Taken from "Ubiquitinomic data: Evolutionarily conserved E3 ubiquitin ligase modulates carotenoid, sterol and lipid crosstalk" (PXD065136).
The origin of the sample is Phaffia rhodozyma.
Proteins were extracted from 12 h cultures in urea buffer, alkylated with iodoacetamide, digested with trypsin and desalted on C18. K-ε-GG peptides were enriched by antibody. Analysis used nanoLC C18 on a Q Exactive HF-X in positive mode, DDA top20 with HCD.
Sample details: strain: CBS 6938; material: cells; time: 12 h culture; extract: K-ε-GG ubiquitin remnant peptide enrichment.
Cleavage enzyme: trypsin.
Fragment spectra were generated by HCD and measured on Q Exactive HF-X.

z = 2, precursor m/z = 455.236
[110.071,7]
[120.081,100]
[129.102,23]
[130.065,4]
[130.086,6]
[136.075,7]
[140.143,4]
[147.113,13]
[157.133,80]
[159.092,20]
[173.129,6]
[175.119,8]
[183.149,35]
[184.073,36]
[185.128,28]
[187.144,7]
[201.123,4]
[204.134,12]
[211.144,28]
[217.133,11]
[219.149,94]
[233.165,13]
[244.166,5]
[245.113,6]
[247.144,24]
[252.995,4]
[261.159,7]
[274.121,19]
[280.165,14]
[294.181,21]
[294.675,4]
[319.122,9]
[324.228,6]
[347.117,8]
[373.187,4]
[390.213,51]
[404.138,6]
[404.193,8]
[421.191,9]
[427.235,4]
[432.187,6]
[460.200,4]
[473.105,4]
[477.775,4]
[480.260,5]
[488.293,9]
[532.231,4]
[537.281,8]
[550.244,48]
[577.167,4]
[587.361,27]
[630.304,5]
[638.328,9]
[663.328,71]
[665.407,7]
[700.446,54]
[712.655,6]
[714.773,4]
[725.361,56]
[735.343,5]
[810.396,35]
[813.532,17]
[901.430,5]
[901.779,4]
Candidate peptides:
- VFIC(cam)WGK [secure, 99%]
Modifications: carbamidomethylation on C4
Monoisotopic mass: 908.4578 Da
Backbone bonds with an ion: 6 of 6
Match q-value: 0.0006
From protein: Uracil-DNA glycosylase (UNG1, A0A0F7SWY2)
Protein positions: 270-276
Species: Phaffia rhodozyma
Matched peaks: F immonium 120.08, a2 219.15, y5 663.33, y3 390.21, y4 550.24, y6 810.40, b2 247.14, y1-H2O 129.10, W immonium 159.09, int(IC(cam)) 274.12, y1 147.11, int(FI-CO) 233.17, y2 204.13, int(FIC(cam)) 421.19, int(C(cam)W-CO) 319.12, int(C(cam)W) 347.12, int(FI) 261.16, y1-NH3 130.09, int(C(cam)WG) 404.14, y3-NH3 373.19, y4-H2O 532.23, int(IC(cam)W) 460.20